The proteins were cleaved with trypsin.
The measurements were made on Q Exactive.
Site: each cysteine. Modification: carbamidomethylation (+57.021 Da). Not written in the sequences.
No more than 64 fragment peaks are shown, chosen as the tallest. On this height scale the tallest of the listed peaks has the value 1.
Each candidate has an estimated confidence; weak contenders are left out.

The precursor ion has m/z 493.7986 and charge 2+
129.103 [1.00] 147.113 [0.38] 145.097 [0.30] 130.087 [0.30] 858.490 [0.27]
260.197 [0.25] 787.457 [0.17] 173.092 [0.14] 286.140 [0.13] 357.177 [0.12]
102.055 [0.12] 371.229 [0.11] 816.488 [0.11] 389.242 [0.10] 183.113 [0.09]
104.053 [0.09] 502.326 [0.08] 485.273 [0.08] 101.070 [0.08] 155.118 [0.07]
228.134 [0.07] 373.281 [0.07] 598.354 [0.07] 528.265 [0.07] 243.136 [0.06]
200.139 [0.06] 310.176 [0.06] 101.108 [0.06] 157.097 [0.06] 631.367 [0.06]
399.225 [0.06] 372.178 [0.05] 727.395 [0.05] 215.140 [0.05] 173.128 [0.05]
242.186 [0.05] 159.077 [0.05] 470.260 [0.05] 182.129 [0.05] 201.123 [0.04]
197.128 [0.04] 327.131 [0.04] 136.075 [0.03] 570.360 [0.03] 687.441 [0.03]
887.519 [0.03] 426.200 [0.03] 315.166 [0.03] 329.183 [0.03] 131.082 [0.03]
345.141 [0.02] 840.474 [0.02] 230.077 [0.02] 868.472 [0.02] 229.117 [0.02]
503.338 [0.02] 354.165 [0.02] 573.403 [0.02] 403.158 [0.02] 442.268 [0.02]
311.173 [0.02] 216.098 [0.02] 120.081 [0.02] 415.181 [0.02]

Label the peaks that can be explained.
  147.113 y(1) +K
  260.197 y(2) +L
  389.242 y(3) +E
  502.326 y(4) +I
  631.367 y(5) +E
  787.457 y(7) +GV
  858.490 y(8) +A
  200.139 b(2) +KA
  485.273 b(5) +GVE
  243.136 b(5)(2+)
  598.354 b(6) +I
  727.395 b(7) +E
  840.474 b(8) +L
  129.103 y(1)-H2O
  130.087 y(1)-NH3
  242.186 y(2)-H2O
  371.229 y(3)-H2O
  182.129 b(2)-H2O
  183.113 b(2)-NH3
  101.108 a(1)
  570.360 a(6)
  228.134 internal AGV
  286.140 internal GVE
  354.165 internal EIE-H2O
  357.177 internal AGVE
  372.178 internal EIE
  399.225 internal GVEI
  102.055 imm E

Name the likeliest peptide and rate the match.
KAGVEIELK
Conf.: 0.99
Further peaks fit a co-eluting peptide: TAENTVLIK, 2+, precursor 494.79. Ions: b(2) 173.092, y(3) 373.281, y(6) 687.441, y(7) 816.488, y(8) 887.519